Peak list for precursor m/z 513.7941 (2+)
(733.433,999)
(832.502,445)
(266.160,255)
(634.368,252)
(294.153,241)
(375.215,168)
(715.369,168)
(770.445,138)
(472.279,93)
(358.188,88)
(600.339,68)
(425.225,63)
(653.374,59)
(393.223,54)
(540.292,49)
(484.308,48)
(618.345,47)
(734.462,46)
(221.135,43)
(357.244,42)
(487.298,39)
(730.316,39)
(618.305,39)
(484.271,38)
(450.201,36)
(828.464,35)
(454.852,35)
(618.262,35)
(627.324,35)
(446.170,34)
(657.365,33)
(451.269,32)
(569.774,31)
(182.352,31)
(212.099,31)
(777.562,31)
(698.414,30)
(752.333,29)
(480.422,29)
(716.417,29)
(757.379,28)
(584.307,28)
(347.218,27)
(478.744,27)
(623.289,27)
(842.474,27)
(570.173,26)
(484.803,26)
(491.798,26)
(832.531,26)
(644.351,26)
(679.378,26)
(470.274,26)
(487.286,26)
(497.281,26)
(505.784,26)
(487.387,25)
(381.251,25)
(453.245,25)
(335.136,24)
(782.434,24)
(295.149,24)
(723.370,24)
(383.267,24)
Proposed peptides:
1. H[Carbamidomethyl]VVFIAQR 0.65
2. [Carbamidomethyl]-HVVFIAQR 0.25
These differ only in where the modification sits.
Source protein: Small ribosomal subunit protein eS7 (RPS7, P62081) | Position in protein: 91-98 | Precursor neutral mass: 1025.574 Da
Peak assignments (top candidate):
ion	m/z
y4	487.298
y5	634.368
y6	733.433
y7	832.502
b2	294.153
b3	393.223
b4	540.292
b5	653.374
y4-NH3	470.274
b3-H2O	375.215
a2	266.160

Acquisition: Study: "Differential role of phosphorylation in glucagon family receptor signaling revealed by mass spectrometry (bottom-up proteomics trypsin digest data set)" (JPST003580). Biological source: Homo sapiens. The sample: strain: FreeStyle 293-F; material: cells; treatment: biotinylated GCGR antagonist; dose: 1 µM; time: 10 min. For digestion, trypsin was used.